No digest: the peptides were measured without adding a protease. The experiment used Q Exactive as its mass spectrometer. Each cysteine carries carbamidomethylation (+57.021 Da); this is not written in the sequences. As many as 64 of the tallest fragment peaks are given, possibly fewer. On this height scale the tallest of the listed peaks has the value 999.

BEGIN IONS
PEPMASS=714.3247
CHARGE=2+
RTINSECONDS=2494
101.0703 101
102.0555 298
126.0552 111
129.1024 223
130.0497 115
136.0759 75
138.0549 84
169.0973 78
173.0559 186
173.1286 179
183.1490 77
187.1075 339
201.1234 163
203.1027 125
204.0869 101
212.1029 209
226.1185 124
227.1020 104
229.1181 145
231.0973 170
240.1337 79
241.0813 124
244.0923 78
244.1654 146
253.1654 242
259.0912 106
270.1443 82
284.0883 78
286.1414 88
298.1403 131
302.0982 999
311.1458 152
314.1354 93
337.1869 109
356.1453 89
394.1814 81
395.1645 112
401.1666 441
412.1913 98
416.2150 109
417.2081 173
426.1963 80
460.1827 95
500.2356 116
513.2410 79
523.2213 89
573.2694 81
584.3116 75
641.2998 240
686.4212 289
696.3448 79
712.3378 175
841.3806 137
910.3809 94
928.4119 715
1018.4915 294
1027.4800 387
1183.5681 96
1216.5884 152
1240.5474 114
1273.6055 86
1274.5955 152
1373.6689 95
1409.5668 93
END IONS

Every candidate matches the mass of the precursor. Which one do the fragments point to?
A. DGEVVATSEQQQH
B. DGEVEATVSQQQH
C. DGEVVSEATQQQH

Answer: C
Matches among the b and y ions: 7 for A, 5 for B and 10 for C.

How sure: 99%
Interpreted peaks:
302.0982,b3
928.4119,y8
401.1666,b4
1027.4800,y9
102.0555,imm E
641.2998,y5
173.0559,b2
712.3378,y6
841.3806,y7
500.2356,b5
395.1645,y3-NH3
101.0703,imm Q
412.1913,y3
523.2213,y4-NH3
286.1414,internal GEV
394.1814,y3-H2O
284.0883,b3-H2O